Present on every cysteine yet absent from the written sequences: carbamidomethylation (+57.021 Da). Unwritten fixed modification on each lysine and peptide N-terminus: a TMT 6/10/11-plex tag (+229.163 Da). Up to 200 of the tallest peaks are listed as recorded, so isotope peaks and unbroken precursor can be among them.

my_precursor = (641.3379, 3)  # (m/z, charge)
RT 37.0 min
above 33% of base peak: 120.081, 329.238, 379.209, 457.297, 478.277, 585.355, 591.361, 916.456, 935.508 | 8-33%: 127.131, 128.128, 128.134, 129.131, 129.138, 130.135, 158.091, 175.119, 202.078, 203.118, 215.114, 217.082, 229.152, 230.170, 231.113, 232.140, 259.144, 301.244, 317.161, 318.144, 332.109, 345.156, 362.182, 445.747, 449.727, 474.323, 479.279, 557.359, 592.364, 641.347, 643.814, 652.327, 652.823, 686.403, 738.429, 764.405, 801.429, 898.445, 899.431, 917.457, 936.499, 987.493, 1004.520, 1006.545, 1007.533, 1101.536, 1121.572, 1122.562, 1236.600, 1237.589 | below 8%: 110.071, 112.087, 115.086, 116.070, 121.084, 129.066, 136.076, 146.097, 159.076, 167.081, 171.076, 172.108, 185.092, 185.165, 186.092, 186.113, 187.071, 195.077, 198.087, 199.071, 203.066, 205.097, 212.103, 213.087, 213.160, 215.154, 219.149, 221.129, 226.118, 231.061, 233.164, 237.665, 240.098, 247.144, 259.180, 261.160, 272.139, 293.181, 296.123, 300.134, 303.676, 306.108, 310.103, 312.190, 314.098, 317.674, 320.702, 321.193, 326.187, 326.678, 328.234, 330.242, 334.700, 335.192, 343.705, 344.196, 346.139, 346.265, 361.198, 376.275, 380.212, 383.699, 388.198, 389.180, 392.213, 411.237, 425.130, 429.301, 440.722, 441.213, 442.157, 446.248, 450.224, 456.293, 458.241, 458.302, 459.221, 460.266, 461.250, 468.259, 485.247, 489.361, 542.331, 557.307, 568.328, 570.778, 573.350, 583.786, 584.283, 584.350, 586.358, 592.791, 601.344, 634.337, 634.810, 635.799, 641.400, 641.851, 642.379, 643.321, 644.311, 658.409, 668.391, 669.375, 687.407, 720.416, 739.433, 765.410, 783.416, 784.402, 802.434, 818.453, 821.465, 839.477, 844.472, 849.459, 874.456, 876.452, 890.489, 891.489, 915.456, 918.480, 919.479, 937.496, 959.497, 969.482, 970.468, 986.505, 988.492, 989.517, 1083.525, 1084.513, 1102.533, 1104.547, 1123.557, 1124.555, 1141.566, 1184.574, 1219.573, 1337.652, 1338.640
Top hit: VQQTDDANT[Dehydrated]FLVFGR
Probability: 90%
Mass error: +1.1 ppm
Matched intensity: 70%
Neutral mass: 1920.992 Da
Peak labels:
457.297 → b2
478.277 → y4
591.361 → y5
916.456 → b6
379.209 → y3
585.355 → b3
329.238 → b1
935.508 → y8
120.081 → Imm-F
738.429 → y6
801.429 → b5
175.119 → y1
130.135 → reporter
987.493 → b7
129.131 → reporter
230.170 → tag ion
129.138 → reporter
1101.536 → b8
232.140 → y2
1006.545 → y9
686.403 → b4
301.244 → a1
362.182 → y3-NH3
557.359 → a3
917.457 → b6 M+1
215.114 → y2-NH3
231.113 → internal-T[Dehydrated]F
1121.572 → y10
592.364 → y5 M+1
203.118 → internal-T[Dehydrated]F-CO
332.109 → internal-TDD
128.134 → reporter
128.128 → reporter
217.082 → internal-TD
158.091 → y1-NH3
898.445 → b6-H2O
479.279 → y4 M+1
899.431 → b6-NH3
1236.600 → y11
127.131 → reporter
345.156 → internal-NT[Dehydrated]F
231.061 → internal-DD
586.358 → b3 M+1
821.465 → y7
326.187 → internal-T[Dehydrated]FL-H2O
1102.533 → b8 M+1
344.196 → internal-T[Dehydrated]FL
429.301 → a2
458.302 → b2 M+1
739.433 → y6 M+1
112.087 → Imm-R-NH3
1083.525 → b8-H2O
918.480 → y8-NH3
380.212 → y3 M+1
969.482 → b7-H2O
468.259 → y8^2
784.402 → b5-NH3
802.434 → b5 M+1
458.241 → internal-NT[Dehydrated]FL
219.149 → internal-VF-CO
159.076 → internal-DA-CO
658.409 → a4
411.237 → y7^2
361.198 → y3-H2O
568.328 → b3-NH3
233.164 → internal-FL-CO
185.165 → internal-LV-CO
198.087 → internal-NT[Dehydrated]
988.492 → b7 M+1
261.160 → internal-FL
959.497 → a7
213.160 → internal-LV
461.250 → y4-NH3
314.098 → internal-TDD-H2O
247.144 → internal-VF
669.375 → b4-NH3
1084.513 → b8-NH3
668.391 → b4-H2O
1337.652 → y12
919.479 → y8-NH3 M+1
330.242 → b1 M+1
187.071 → internal-DA
970.468 → b7-NH3
460.266 → y4-H2O
121.084 → Imm-F M+1
687.407 → b4 M+1
1219.573 → y11-NH3
783.416 → b5-H2O
989.517 → y9-NH3
1184.574 → b9
199.071 → internal-TD-H2O
205.097 → internal-FG
1104.547 → y10-NH3
203.066 → internal-DD-CO

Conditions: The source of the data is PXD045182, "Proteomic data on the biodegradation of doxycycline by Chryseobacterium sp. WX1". Biological source: Chryseobacterium sp. P567. Digestion protease: trypsin. Spectra from Orbitrap Exploris 480, fragmentation method HCD.